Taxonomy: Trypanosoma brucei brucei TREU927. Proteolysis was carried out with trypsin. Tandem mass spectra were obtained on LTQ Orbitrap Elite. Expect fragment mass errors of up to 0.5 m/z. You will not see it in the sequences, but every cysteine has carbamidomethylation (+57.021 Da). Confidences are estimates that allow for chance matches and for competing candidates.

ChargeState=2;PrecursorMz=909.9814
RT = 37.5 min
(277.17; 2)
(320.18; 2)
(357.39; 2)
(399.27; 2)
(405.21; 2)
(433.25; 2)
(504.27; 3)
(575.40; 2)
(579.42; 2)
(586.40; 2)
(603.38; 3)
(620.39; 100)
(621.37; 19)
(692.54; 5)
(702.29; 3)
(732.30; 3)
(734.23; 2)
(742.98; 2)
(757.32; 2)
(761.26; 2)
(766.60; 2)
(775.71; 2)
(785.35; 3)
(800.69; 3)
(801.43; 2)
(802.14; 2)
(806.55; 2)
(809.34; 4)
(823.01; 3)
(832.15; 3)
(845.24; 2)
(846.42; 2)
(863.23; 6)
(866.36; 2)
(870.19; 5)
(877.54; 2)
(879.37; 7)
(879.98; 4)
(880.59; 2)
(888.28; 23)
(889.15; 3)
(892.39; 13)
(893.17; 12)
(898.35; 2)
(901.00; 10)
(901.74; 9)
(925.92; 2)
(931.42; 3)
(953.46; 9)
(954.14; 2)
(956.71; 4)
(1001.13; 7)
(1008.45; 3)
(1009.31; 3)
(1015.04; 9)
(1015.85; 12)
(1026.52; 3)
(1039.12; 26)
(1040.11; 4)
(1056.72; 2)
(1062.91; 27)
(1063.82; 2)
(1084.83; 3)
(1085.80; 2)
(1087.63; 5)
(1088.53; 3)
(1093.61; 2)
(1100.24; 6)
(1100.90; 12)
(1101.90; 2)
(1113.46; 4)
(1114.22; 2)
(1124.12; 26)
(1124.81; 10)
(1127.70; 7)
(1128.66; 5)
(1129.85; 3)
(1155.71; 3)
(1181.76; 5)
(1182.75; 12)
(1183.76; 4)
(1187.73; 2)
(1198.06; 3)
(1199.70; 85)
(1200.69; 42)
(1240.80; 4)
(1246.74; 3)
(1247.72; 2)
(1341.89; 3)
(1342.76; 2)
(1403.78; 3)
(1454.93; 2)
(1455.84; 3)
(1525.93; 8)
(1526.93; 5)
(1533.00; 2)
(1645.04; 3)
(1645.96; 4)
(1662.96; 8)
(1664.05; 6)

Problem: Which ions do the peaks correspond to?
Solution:
mz,ion
620.39,y5
806.55,y7 +AD
1026.52,y9 +YG
1127.70,y10 +T
1240.80,y11 +I
1341.89,y12 +T
1454.93,y13 +L
1525.93,y14 +A
1662.96,y15 +H
832.15,y15^2
579.42,b5
692.54,b6 +I
956.71,b8 +TY
1199.70,b11 +GAD
1403.78,b13 +GF
399.27,y3-NH3
603.38,y5-NH3
846.42,y8-NH3
1645.96,y15-NH3
277.17,b2-NH3
1181.76,b11-H2O
1182.75,b11-NH3
901.00,parent-H2O^2
621.37,y5 M+1
1128.66,y10 M+1
1183.76,b11-NH3 M+1
1200.69,b11 M+1
1342.76,y12 M+1
1526.93,y14 M+1
1664.05,y15 M+1

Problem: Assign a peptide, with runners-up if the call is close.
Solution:
#1 RHALTITYGADGFQLR (99%)

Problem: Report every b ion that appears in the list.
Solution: b5, b6, b8, b11 and b13.

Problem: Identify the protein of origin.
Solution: Potassium voltage-gated channel, putative (Tb10.61.0090, Q387P8), residues 143 to 158.

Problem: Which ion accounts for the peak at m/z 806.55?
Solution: m/z 806.55 is due to y7, that is, the last 7 residues (ADGFQLR), charge 1+.